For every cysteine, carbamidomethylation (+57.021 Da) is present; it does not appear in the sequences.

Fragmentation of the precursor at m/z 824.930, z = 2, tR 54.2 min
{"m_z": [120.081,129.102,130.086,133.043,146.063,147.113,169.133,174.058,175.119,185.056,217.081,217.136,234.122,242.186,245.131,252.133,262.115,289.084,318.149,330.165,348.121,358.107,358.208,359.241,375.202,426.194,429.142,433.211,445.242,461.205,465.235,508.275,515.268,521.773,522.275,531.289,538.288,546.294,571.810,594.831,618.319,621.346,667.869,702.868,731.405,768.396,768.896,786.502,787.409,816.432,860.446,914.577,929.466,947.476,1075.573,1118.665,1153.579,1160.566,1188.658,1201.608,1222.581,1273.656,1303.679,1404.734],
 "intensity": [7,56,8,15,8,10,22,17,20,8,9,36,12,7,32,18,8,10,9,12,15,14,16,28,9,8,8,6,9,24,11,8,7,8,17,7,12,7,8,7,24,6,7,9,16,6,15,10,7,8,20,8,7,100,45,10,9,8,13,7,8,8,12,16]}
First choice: LMTDLKSEISGDLAR (very strong, 99%)
Elemental formula: C69H121N19O25S; Monoisotopic mass: 1647.8502 Da; Intensity explained: 53%; From protein: Annexin A6 (ANXA6, P08133); Protein's organism: Homo sapiens; Observed mass: 1647.845 Da
Annotation: y1 175.119; TD internal 217.081; a2 217.136; LK internal 242.186; b2 245.131; TDL internal 330.165; MTD internal 348.121; y3 359.241; a4 433.211; b4 461.205; y9-H2O 2+ 465.235; y5 531.289; y10 2+ 538.288; y11 2+ 594.831; y6 618.319; y13 2+ 702.868; y7 731.405; y14 2+ 768.396; y8 860.446; y9-H2O 929.466; y9 947.476; y10 1075.573; y11 1188.658; y12 1303.679; y13 1404.734

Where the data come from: Sample species: Homo sapiens. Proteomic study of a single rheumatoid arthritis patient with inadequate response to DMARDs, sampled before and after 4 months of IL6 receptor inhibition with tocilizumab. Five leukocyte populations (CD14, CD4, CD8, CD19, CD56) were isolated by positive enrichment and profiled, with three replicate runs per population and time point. The fragmentation method was HCD.